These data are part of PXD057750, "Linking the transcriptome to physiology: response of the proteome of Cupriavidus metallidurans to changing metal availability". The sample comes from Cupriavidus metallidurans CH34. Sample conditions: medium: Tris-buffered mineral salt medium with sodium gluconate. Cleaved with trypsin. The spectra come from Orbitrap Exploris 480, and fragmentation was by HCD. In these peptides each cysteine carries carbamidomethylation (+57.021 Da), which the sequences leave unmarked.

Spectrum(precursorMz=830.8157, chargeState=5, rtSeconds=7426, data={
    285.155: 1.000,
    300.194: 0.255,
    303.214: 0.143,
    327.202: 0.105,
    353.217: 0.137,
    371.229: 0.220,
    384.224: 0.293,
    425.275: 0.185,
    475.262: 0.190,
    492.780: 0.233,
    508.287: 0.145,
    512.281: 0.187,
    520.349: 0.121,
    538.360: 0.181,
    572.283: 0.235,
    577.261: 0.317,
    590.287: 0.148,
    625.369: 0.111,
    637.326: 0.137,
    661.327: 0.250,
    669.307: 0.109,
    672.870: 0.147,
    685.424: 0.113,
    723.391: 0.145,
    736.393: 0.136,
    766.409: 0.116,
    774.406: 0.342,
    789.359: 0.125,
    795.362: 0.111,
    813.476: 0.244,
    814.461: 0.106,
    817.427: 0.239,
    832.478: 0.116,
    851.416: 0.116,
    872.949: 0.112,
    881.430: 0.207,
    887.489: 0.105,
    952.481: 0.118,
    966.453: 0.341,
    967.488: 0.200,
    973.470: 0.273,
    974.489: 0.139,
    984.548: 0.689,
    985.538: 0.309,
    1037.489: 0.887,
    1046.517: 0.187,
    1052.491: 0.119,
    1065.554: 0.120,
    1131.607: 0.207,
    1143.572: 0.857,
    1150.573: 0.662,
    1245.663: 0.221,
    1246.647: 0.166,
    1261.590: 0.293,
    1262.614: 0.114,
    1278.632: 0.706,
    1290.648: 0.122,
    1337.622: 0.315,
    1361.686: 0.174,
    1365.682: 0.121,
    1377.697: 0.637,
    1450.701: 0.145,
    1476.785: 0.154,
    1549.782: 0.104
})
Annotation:
303.214,y2
475.262,y4
590.287,y5
661.327,y6
774.406,y7
887.489,y8
984.548,y9
492.780,y9^2+
1131.607,y10
1245.663,y11
672.870,y12^2+
723.391,y13^2+
817.427,y15^2+
1046.517,y19^2+
985.538,b10
973.470,b18^2+
572.283,y5-18
872.949,y16-17^2+
1365.682,y24-17^2+
300.194,internal LSV
371.229,internal ALSV
Call: AIALSVDSVESHHGWIQDINDTQSTTVNFPILADGDRK - fairly high
Mods: none; Molecular formula: C180H281N51O62; Monoisotopic mass: 4149.0403 Da; Precursor mass error: +0.4 ppm; Source protein: Antioxidant protein LsfA (Rmet_2654, Q1LJZ7); Neutral mass: 4149.042 Da